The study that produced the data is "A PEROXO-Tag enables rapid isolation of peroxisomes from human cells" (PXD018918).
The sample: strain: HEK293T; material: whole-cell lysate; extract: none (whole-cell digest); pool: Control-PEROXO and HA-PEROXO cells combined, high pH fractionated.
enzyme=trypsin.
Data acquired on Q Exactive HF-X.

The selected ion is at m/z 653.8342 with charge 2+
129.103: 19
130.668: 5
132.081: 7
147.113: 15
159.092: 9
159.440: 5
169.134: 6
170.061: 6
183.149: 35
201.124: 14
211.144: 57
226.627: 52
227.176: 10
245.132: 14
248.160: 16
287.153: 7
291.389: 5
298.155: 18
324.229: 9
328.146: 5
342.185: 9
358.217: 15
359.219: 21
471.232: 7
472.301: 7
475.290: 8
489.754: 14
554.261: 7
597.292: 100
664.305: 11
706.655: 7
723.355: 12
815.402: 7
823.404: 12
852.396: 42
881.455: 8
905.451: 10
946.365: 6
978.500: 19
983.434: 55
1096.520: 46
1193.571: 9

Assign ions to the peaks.
y1-H2O at 129.103 | y1 at 147.113 | a2 at 183.149 | VT internal at 201.124 | b2 at 211.144 | LM internal at 245.132 | y2 at 248.160 | b3 at 324.229 | PLM internal at 342.185 | y4 at 475.290 | y10^2 at 597.292 | y6 at 723.355 | y7 at 852.396 | y8 at 983.434 | y9 at 1096.520 | y10 at 1193.571

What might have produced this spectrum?
LPLMEC[Methylthio]VQVTK
Probability: 0.99

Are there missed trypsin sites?
None were missed.

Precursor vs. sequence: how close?
Using the theoretical m/z of 653.8320, one obtains an error of +3.3 ppm.

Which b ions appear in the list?
b2 and b3.

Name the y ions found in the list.
y1, y2, y4, y6, y7, y8, y9 and y10.